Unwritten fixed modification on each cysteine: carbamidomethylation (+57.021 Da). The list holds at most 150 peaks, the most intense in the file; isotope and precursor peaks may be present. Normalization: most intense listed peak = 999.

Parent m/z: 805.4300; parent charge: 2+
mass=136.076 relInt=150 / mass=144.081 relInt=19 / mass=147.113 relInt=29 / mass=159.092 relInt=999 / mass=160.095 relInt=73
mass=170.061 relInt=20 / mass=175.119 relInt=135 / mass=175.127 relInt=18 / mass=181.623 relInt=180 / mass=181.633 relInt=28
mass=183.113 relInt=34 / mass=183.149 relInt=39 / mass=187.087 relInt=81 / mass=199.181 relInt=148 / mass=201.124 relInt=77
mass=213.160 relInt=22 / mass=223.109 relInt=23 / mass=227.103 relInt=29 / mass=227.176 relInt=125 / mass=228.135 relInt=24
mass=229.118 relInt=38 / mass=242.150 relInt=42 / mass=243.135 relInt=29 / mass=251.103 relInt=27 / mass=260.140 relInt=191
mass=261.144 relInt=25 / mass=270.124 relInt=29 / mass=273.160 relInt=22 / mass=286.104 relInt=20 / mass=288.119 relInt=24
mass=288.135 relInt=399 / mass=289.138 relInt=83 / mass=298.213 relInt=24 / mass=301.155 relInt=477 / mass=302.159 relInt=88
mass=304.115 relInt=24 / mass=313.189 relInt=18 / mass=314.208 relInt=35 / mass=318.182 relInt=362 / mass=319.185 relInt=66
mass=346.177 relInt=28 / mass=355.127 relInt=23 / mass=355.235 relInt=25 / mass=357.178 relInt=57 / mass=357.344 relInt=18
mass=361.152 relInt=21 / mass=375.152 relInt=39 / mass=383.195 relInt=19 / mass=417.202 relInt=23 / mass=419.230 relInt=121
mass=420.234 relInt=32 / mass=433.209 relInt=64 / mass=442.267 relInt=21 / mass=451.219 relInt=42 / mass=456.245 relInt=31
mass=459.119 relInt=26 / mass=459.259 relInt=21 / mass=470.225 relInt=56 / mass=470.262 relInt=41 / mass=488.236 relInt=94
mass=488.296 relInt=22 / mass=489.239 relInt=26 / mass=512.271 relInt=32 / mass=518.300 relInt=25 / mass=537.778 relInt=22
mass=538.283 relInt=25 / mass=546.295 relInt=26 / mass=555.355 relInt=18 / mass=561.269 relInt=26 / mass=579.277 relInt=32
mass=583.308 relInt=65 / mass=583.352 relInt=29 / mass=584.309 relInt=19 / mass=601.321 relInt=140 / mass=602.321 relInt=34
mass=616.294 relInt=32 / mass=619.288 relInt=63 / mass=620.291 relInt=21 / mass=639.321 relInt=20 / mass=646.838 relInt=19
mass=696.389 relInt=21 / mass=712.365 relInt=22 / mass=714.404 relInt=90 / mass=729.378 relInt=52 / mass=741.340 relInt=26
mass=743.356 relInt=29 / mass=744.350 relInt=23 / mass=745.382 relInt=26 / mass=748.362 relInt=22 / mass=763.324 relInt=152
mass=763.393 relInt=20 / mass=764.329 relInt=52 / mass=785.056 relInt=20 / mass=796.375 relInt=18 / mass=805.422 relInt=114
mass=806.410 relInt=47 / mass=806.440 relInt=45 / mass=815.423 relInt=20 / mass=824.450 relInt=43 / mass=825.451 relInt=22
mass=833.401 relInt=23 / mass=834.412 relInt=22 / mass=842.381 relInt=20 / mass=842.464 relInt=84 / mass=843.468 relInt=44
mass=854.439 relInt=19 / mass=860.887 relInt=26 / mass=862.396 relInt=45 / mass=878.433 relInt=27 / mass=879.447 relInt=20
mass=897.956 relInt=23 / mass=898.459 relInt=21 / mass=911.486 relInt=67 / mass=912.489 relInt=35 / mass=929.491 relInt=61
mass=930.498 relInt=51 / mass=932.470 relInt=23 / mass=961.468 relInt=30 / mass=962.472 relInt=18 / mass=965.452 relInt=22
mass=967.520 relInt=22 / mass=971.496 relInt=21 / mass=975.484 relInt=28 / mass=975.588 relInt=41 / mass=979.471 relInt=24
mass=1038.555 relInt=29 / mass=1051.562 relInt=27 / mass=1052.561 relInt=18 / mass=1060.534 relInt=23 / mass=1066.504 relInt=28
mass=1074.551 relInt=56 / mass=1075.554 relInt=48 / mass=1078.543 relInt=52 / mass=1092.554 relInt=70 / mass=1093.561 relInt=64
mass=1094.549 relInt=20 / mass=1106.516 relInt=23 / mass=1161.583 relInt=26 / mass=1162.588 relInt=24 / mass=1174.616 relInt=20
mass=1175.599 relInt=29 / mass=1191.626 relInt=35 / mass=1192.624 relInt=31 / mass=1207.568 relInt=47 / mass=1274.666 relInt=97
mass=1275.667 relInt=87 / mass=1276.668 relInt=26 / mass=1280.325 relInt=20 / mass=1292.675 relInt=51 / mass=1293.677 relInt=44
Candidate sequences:
#1 LLSSEALQSYVTWL 0.99
Elemental formula: C75H116N16O23; Precursor error: +3.4 ppm; Bonds covered: 9 of 13; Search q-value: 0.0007; Organism: Cricetulus griseus; Residues whose order the peaks leave open: S4-A6, W13-L14
Fragment ions:
y2: 318.182
y3: 419.230
y4: 518.300
b2: 227.176
b3: 314.208
b6: 601.321
b7: 714.404
b8: 842.464
b9: 929.491
b10: 1092.554
b11: 1191.626
b12: 1292.675
b5-H2O: 512.271
b6-H2O: 583.308
b7-H2O: 696.389
b8-H2O: 824.450
b9-H2O: 911.486
b10-H2O: 1074.551
b12-H2O: 1274.666
a2: 199.181
internal LS-H2O: 183.113
internal LS: 201.124
internal SY-CO: 223.109
internal LQ: 242.150
internal SY: 251.103
internal TW-CO: 260.140
internal TW-H2O: 270.124
internal SSE-H2O: 286.104
internal SEA: 288.119
internal TW: 288.135
internal SSE: 304.115
internal ALQ: 313.189
internal SSEA: 375.152
internal SYVT: 451.219
immonium Y: 136.076
immonium W: 159.092
immonium W M+1: 160.095
internal TW-CO M+1: 261.144
internal TW M+1: 289.138
y2 M+1: 319.185
y3 M+1: 420.234
b6-H2O M+1: 584.309
b6 M+1: 602.321
b8-H2O M+1: 825.451
b8 M+1: 843.468
b9-H2O M+1: 912.489
b9 M+1: 930.498
b10-H2O M+1: 1075.554
b10 M+1: 1093.561
b11 M+1: 1192.624
b12-H2O M+1: 1275.667
b12-H2O M+2: 1276.668
b12 M+1: 1293.677

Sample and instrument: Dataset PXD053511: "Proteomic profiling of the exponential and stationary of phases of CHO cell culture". Origin (species): Cricetulus griseus. Experimental condition: strain: CHO-K1GS (non-antibody producing); material: cell pellet; medium: CD FortiCHO with 4 mM L-glutamine; treatment: cycloheximide before harvest; dose: 100 µg/ml for 5 min; time: 96 h (exponential phase). Protease: trypsin. The measurements used Orbitrap Eclipse as the mass spectrometer and HCD for fragmentation.